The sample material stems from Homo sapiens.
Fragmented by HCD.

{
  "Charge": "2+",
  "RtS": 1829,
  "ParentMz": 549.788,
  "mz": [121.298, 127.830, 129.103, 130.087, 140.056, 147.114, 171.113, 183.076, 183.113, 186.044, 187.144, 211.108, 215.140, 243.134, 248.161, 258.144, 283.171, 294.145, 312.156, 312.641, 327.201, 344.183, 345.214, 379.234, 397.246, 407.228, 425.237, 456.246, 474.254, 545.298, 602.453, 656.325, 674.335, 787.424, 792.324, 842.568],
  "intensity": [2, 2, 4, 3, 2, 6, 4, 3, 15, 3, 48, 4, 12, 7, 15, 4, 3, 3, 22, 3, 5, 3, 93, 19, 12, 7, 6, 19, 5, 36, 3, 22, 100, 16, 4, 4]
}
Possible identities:
1. (-17.03)-QVTIEAEPTK	99%
Calculated mass: 1097.5605 Da
Explained intensity: 89%
Fragment matches:
ion	m/z
y1-H2O	129.103
y1-NH3	130.087
y1	147.114
a2	183.113
internal TI-CO	187.144
b2	211.108
internal TI	215.140
internal IE	243.134
y2	248.161
b3-H2O	294.145
b3	312.156
y3-H2O	327.201
internal TIE	344.183
y3	345.214
a4	397.246
b4-H2O	407.228
b4	425.237
y4-H2O	456.246
y4	474.254
y5	545.298
y6-H2O	656.325
y6	674.335
y7	787.424